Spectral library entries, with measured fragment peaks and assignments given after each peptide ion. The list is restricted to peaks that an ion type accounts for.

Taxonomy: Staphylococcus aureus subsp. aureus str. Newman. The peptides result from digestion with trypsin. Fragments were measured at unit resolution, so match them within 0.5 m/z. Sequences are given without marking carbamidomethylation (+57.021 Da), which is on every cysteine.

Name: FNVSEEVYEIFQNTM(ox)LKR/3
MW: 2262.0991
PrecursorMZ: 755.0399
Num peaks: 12
262.2 7 b2
361.2 5 b3
563.4 3 y4
648.5 3 y10 2+
729.8 7 y11 2+
743.4 8 b12 2+
805.6 2 b7
844.0 8 y13 2+
908.8 23 y14 2+
952.3 100 y15 2+
1001.8 59 y16 2+
1058.9 15 y17 2+
Match confidence: 99%

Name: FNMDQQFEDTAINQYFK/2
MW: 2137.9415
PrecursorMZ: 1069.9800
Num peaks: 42
393.3 8 b3
439.2 5 y3-H2O
457.3 19 y3
508.3 10 b4
567.3 9 y4-H2O
585.3 18 y4
586.4 7 y4 isotope
636.3 7 b5
682.3 9 y5-NH3
699.4 98 y5
700.4 20 y5 isotope
747.4 20 b6-NH3
764.4 22 b6
812.5 43 y6
813.5 12 y6 isotope
865.5 16 y7-H2O
883.6 59 y7
884.6 17 y7 isotope
894.5 23 b7-NH3
911.3 15 b7
984.5 36 y8
1040.4 49 b8
1099.6 61 y9
1100.7 27 y9 isotope
1155.6 11 b9
1228.6 72 y10
1229.6 26 y10 isotope
1256.6 23 b10
1375.7 100 y11
1376.7 62 y11 isotope
1423.6 33 b12-NH3
1440.6 25 b12
1441.6 18 b12 isotope
1503.8 26 y12
1504.8 19 y12 isotope
1554.7 7 b13
1614.8 15 y13-NH3
1615.9 6 y13-NH3 isotope
1682.8 7 b14
1747.0 16 y14
1747.9 11 y14 isotope
1828.7 7 b15-NH3
Match confidence: 99%